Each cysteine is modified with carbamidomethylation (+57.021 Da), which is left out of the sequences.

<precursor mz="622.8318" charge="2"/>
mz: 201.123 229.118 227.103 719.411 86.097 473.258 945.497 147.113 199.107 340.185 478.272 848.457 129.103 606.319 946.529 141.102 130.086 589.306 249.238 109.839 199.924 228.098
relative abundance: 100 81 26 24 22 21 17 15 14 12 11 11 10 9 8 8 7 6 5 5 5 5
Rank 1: DLAPEIQAM[Oxidation]IK
Confidence in the match: 0.75
Other contenders: DLAPEIQSMIK 0.15
Neutral mass: 1243.649 Da
Ion assignments (best match):
- 201.123: a2
- 229.118: b2
- 227.103: internal-PE
- 719.411: y6
- 86.097: L/I immonium
- 473.258: y8^2
- 945.497: y8
- 147.113: y1
- 199.107: internal-PE-CO
- 340.185: internal-PEI
- 478.272: y4
- 848.457: y7
- 129.103: y1-H2O
- 606.319: y5
- 130.086: y1-NH3
- 589.306: y5-NH3

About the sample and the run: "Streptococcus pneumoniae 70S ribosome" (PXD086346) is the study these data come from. Taxon: Streptococcus pneumoniae TIGR4. Experimental condition: strain: TIGR4; material: purified 70S ribosome; genotype: wild type; extract: in-gel trypsin digest, three gel slices. Protein digestion was performed with trypsin. The peptides were measured on Q Exactive HF.